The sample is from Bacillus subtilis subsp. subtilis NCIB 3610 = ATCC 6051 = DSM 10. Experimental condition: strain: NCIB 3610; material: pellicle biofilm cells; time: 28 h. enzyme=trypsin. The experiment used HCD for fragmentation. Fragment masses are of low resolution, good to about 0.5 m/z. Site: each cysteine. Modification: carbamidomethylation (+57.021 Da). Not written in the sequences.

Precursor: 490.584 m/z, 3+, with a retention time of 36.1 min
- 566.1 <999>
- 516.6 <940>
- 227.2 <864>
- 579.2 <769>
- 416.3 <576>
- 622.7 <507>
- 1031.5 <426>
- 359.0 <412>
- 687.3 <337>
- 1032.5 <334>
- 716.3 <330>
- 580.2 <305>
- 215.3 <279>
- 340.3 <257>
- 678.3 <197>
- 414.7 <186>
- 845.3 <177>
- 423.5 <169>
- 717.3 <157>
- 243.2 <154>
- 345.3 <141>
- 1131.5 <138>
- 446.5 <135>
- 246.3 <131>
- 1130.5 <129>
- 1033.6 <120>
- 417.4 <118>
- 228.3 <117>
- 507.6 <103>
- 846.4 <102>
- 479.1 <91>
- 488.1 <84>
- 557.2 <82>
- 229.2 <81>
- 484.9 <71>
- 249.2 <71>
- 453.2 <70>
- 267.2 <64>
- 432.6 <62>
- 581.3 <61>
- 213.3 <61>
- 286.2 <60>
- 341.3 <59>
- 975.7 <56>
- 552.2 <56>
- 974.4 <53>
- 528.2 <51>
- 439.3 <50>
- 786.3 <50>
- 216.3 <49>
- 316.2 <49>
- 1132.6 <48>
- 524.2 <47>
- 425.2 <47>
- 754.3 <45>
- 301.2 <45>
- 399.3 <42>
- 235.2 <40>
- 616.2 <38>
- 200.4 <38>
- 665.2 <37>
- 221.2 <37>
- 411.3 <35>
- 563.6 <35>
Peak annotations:
| m/z | ion |
|---|---|
| 566.1 | y(10)^2 |
| 516.6 | y(9)^2 |
| 227.2 | b(2) |
| 579.2 | y(5) |
| 416.3 | y(4) |
| 622.7 | y(11)^2 |
| 1031.5 | y(9) |
| 359.0 | y(6)^2 |
| 687.3 | y(12)^2 |
| 1032.5 | y(9) M+1 |
| 716.3 | y(6) |
| 580.2 | y(5) M+1 |
| 340.3 | b(3) |
| 845.3 | y(7) |
| 423.5 | y(7)^2 |
| 717.3 | y(6) M+1 |
| 345.3 | y(3) |
| 446.5 | b(8)^2 |
| 246.3 | y(2) |
| 1130.5 | y(10) |
| 417.4 | y(4) M+1 |
| 846.4 | y(7) M+1 |
| 488.1 | y(8)^2 |
| 484.9 | precursor-H2O^3 |
| 974.4 | y(8) |
| 439.3 | b(4) |
| 754.3 | b(7) |
| 399.3 | y(4)-NH3 |
| 411.3 | a(4) |
| 563.6 | b(10)^2 |
Sequence: PEIVGEEHYAVAR
ID confidence: 0.99
Modifications: none | Calculated mass: 1468.7310 Da | Intensity explained: 76% | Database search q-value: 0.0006 | From protein: ATP synthase subunit beta (atpD, P37809) | Neutral mass: 1468.730 Da | Peptide ends: one end was not made by the enzyme